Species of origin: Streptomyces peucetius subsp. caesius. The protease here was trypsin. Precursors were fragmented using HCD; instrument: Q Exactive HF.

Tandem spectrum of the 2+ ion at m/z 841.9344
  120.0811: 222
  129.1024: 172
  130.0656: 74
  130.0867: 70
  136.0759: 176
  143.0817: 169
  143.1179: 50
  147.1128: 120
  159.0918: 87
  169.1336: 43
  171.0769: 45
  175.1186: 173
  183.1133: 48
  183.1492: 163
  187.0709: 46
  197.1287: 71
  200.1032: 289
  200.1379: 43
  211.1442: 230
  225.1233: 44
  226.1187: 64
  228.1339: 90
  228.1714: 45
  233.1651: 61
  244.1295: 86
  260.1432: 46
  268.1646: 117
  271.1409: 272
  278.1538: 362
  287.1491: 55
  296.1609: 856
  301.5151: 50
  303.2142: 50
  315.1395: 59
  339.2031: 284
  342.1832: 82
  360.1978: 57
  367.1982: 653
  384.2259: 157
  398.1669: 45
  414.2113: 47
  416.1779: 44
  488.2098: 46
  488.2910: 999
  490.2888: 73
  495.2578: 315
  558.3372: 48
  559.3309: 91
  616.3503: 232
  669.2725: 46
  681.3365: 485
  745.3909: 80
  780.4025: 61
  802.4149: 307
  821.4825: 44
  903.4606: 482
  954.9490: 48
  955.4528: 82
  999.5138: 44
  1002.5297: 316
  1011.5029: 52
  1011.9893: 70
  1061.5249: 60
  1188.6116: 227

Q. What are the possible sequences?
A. (-17.03)-QIAAQWVTGEGAPIMK (secure, 99%)

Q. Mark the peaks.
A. y1 at 147.1128; y2 at 278.1538; y4 at 488.2910; y5 at 559.3309; y6 at 616.3503; y7 at 745.3909; y8 at 802.4149; y9 at 903.4606; y10 at 1002.5297; y11 at 1188.6116; b2 at 225.1233; b3 at 296.1609; b4 at 367.1982; b5 at 495.2578; b6 at 681.3365; b7 at 780.4025; y1-H2O at 129.1024; y1-NH3 at 130.0867; y2-H2O at 260.1432; a2 at 197.1287; a3 at 268.1646; a4 at 339.2031; internal AA at 143.0817; internal PI-CO at 183.1492; internal GE at 187.0709; internal AQ at 200.1032; internal PI at 211.1442; internal GAP at 226.1187; internal AAQ at 271.1409; internal PIM at 342.1832; internal IAAQ at 384.2259; internal QWV at 414.2113; imm. W at 159.0918

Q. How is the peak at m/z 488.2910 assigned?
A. The peak at m/z 488.2910 is the ion y4, which here means the last 4 residues (PIMK), charge 1+.